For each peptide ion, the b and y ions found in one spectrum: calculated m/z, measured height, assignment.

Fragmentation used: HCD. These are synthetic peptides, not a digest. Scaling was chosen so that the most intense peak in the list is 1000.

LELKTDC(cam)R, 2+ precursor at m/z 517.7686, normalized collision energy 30
175.119=50 "y1"
243.134=680 "b2"
335.150=1000 "y2"
340.163=180 "y5++"
356.218=70 "b3"
396.705=630 "y6++"
450.177=100 "y3"
461.227=190 "y7++"
484.313=20 "b4"
551.224=750 "y4"
585.361=20 "b5"
679.319=520 "y5"
700.388=220 "b6"
792.403=570 "y6"
921.446=70 "y7"

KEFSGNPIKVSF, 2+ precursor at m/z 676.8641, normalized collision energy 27
166.086=140 "y1"
253.118=320 "y2"
258.145=50 "b2"
332.158=10 "b6++"
352.187=80 "y3"
380.685=70 "b7++"
405.213=70 "b3"
437.227=30 "b8++"
480.282=260 "y4"
492.245=50 "b4"
501.274=40 "b9++"
549.267=30 "b5"
550.809=1000 "b10++"
593.366=10 "y5"
594.325=430 "b11++"
663.310=350 "b6"
690.419=200 "y6"
760.362=40 "b7"
804.461=10 "y7"
861.483=50 "y8"
873.446=660 "b8"
948.515=80 "y9"
1001.541=330 "b9"
1095.583=170 "y10"
1100.610=100 "b10"
1224.626=110 "y11"

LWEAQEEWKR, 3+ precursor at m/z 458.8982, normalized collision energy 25
175.119=40 "y1"
300.171=180 "b2"
303.214=20 "y2"
429.213=40 "b3"
438.222=50 "y6++"
473.741=230 "y7++"
489.293=50 "y3"
538.262=1000 "y8++"
618.336=40 "y4"
631.302=540 "y9++"
747.378=60 "y5"
875.437=30 "y6"
946.474=40 "y7"

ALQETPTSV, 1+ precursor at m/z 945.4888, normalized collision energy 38
118.086=50 "y1"
185.128=570 "b2"
205.118=410 "y2"
306.166=310 "y3"
313.187=630 "b3"
403.219=1000 "y4"
442.230=230 "b4"
504.266=140 "y5"
543.277=60 "b5"

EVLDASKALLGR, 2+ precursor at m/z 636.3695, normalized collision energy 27
175.119=40 "y1"
229.118=410 "b2"
232.140=100 "y2"
342.202=50 "b3"
345.224=90 "y3"
372.740=10 "y7++"
408.259=130 "y8++"
457.229=90 "b4"
458.309=100 "y4"
465.772=230 "y9++"
522.314=1000 "y10++"
528.266=60 "b5"
529.346=300 "y5"
571.848=200 "y11++"
615.298=40 "b6"
657.441=180 "y6"
743.393=20 "b7"
744.473=340 "y7"
814.430=40 "b8"
815.510=260 "y8"
927.515=30 "b9"
930.537=400 "y9"
1040.599=20 "b10"
1043.621=310 "y10"

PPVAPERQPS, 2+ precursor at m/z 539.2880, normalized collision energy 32
106.050=50 "y1"
195.113=120 "b2"
203.103=290 "y2"
294.181=130 "b3"
357.182=120 "y6++"
365.218=200 "b4"
374.211=40 "b7++"
392.701=100 "y7++"
438.240=70 "b8++"
487.262=80 "y4"
490.762=510 "y9++"
616.305=40 "y5"
713.358=980 "y6"
747.415=40 "b7"
784.395=1000 "y7"
883.463=490 "y8"
980.516=800 "y9"

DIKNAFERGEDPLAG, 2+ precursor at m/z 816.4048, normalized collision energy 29
147.076=70 "y2"
229.118=110 "b2"
260.160=50 "y3"
357.213=1000 "y4"
471.256=160 "b4"
472.240=80 "y5"
516.267=20 "b9++"
542.293=130 "b5"
580.788=120 "b10++"
581.280=40 "y11++"
638.302=670 "y12++"
658.304=20 "y7"
686.828=200 "b12++"
689.362=30 "b6"
702.349=530 "y13++"
743.370=680 "b13++"
758.891=250 "y14++"
778.889=650 "b14++"
814.405=90 "y8"
818.404=20 "b7"
943.448=100 "y9"
974.505=50 "b8"
1031.527=20 "b9"
1090.516=170 "y10"
1160.569=140 "b10"
1161.553=270 "y11"
1275.596=920 "y12"
1372.649=10 "b12"
1403.691=30 "y13"

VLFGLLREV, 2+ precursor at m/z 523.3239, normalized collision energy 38
213.160=230 "b2"
315.203=10 "y5++"
403.230=60 "y3"
417.250=30 "b4"
516.314=180 "y4"
530.334=10 "b5"
629.398=110 "y5"
686.420=670 "y6"
833.488=1000 "y7"
946.572=130 "y8"

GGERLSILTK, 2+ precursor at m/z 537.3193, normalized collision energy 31
147.113=430 "y1"
248.160=640 "y2"
357.201=10 "b7++"
361.245=140 "y3"
400.194=40 "b4"
415.777=50 "y7++"
464.267=100 "b9++"
474.329=20 "y4"
513.278=30 "b5"
561.361=30 "y5"
600.310=140 "b6"
674.445=30 "y6"
713.394=700 "b7"
826.478=1000 "b8"
927.526=410 "b9"